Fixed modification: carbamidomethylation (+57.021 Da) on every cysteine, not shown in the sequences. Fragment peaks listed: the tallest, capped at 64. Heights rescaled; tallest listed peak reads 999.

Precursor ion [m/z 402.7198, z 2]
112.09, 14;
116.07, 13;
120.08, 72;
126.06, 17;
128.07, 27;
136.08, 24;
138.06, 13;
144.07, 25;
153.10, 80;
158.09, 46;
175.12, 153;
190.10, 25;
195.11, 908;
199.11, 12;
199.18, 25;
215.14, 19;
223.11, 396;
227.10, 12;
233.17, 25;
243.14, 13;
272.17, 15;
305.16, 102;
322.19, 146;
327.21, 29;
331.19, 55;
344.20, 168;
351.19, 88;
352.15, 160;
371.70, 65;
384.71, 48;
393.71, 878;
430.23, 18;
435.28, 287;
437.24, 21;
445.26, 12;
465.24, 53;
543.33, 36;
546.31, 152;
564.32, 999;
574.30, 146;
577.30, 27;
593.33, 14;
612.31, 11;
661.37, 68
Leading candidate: (+42.01)-TPEIFR
Conf.: 0.99
Other contenders: none found
Formula: C37H57N9O11 | Error: +9.1 ppm | Share of listed intensity explained: 67% | Precursor neutral mass: 803.425 Da
Peak identities:
112.09, 14 "imm. R-NH3";
116.07, 13 "a1";
120.08, 72 "imm. F";
126.06, 17 "n/a";
128.07, 27 "n/a";
136.08, 24 "n/a";
138.06, 13 "n/a";
144.07, 25 "b1";
153.10, 80 "n/a";
158.09, 46 "y1-NH3";
175.12, 153 "y1";
190.10, 25 "n/a";
195.11, 908 "n/a";
199.11, 12 "PE-CO internal";
199.18, 25 "n/a";
215.14, 19 "EI-CO internal";
223.11, 396 "b2-H2O";
227.10, 12 "PE internal";
233.17, 25 "n/a";
243.14, 13 "EI internal";
272.17, 15 "n/a";
305.16, 102 "y2-NH3";
322.19, 146 "y2";
327.21, 29 "n/a";
331.19, 55 "y5++";
344.20, 168 "n/a";
351.19, 88 "n/a";
352.15, 160 "b3-H2O";
371.70, 65 "n/a";
384.71, 48 "n/a";
393.71, 878 "prec-H2O++";
430.23, 18 "n/a";
435.28, 287 "y3";
437.24, 21 "n/a";
445.26, 12 "n/a";
465.24, 53 "b4-H2O";
543.33, 36 "n/a";
546.31, 152 "y4-H2O";
564.32, 999 "y4";
574.30, 146 "n/a";
577.30, 27 "n/a";
593.33, 14 "n/a";
612.31, 11 "b5-H2O";
661.37, 68 "y5"

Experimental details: Taxonomy: Homo sapiens. Digest: trypsin. Fragmented by HCD.